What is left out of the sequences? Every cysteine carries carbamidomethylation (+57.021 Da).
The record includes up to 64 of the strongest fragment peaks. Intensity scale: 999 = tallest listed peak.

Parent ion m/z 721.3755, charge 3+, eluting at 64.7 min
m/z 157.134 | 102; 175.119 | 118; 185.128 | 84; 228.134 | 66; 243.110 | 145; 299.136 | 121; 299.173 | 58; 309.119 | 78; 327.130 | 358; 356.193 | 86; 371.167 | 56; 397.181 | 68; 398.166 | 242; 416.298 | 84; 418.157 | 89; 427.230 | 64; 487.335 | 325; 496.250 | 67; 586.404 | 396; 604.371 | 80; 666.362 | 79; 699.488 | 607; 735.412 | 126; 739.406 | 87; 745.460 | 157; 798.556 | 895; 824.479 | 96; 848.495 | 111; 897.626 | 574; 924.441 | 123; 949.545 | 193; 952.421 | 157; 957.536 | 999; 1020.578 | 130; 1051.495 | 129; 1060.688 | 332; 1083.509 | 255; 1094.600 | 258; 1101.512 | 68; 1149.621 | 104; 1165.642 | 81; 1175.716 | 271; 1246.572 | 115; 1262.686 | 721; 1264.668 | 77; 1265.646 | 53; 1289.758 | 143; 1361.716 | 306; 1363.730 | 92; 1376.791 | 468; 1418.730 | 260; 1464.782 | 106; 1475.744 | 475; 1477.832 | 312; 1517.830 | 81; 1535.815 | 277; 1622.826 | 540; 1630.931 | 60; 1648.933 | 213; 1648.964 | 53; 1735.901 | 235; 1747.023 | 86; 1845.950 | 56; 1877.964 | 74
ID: ALNQLFGGPDEATLMKESIK
Conf.: secure, 99%
Mods: none | Molecular formula: C95H156N24O31S | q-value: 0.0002 | Protein match: Hsp70 nucleotide exchange factor FES1 (FES1, Q59NN8) | Residues: 29-48 | Neutral mass: 2161.105 Da | Order not fixed by the main ion series: A1-L2, K16-K20
Identified fragments:
m/z 157.13: a2
m/z 185.13: b2
m/z 299.17: b3
m/z 327.13: GGPD internal
m/z 356.19: LNQ internal
m/z 427.23: b4
m/z 604.37: y5
m/z 735.41: y6
m/z 848.50: y7
m/z 949.55: y8
m/z 1020.58: y9
m/z 1149.62: y10
m/z 1264.67: y11
m/z 1361.72: y12
m/z 1418.73: y13
m/z 1475.74: y14
m/z 1622.83: y15
m/z 1735.90: y16
m/z 1845.95: y17-H2O
Another precursor seems to contribute: QGSAAVGLTSNDYVVLVALKR, 3+, precursor 721.07. Ions: y1 175.12, y3 416.30, y4 487.34, y5 586.40, y6 699.49, y7 798.56, y8 897.63, y9 1060.69, y10 1175.72, y11 1289.76, y12 1376.79, y16 1747.02

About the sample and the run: Species sampled: Candida albicans. The study develops mass spectrometry and bioinformatics pipelines to detect low-level amino acid misincorporation across the Candida albicans proteome. It compares a wild-type strain with an engineered strain that misincorporates leucine at high levels at CUG codons. Each lysate was split into 8 gel fractions, and the fractions were reinjected using exclusion lists. Experimental condition: strain: T0; genotype: wild type; material: cells; medium: YPD; time: exponential phase (OD 1.0-1.5). Peptides were produced with trypsin as the protease. The mass spectrometer was Q Exactive.